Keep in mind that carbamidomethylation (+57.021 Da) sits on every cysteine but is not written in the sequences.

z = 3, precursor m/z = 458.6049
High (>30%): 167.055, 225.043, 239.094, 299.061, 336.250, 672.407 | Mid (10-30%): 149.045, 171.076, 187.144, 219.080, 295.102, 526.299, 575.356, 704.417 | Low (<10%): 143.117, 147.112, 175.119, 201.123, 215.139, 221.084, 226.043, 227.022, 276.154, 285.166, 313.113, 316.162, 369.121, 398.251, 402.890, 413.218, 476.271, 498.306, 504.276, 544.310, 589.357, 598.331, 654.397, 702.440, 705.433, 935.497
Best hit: SKLQSQLLSLEK
Confidence: probable, 90%
Other candidates: n/a
Mods: none
Formula: C60H108N16O20
Monoisotopic mass: 1372.7926 Da
Intensity explained: 8%
Backbone bonds with an ion: 6 of 11
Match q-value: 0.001
From protein: Dynamin-2 (DNM2, P50570)
Position in protein: 298-309
Taxon: Homo sapiens
Measured neutral mass: 1372.793 Da
Order not fixed by the main ion series: S1-S5, S9-L10
Annotated peaks: y1+ = 147.112, y2+ = 276.154, y4+ = 476.271, b5-H2O+ = 526.299, b5+ = 544.310, y5+ = 589.357, y6+ = 702.440

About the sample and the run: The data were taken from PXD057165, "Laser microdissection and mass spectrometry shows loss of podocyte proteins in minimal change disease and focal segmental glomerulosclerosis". Species: Homo sapiens. Sample details: material: kidney glomeruli (laser-microdissected, FFPE biopsy); clinical group: membranous nephropathy. Digestion: trypsin. Analysis was carried out on Q Exactive.